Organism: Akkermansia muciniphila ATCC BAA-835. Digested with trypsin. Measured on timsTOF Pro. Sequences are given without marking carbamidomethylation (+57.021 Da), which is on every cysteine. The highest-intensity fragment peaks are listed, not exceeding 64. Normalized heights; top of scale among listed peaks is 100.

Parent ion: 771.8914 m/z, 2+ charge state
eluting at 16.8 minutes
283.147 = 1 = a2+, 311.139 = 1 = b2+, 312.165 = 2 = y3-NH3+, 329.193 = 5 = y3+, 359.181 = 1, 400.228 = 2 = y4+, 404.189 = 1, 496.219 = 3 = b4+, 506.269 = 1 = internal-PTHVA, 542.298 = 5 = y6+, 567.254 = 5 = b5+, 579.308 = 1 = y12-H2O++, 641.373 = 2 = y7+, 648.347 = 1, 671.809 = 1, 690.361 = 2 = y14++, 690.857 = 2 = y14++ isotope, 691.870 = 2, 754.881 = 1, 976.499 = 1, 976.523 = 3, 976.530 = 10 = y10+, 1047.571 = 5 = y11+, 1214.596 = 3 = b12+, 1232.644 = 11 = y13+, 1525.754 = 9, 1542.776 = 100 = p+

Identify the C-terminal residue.
Residue: arginine (R).

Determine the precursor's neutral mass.
Applying (m/z − 1.00728) × 2 yields 1541.768 Da.

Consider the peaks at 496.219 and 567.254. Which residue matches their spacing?
A residue mass of 71.037, that of alanine (A), matches the observed gap of 71.035.

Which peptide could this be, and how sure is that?
YFGQAPTHVAAAPGR, 99%

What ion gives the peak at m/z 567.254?
m/z 567.254 is assigned as b5+, that is, the first 5 residues (YFGQA), charge 1+.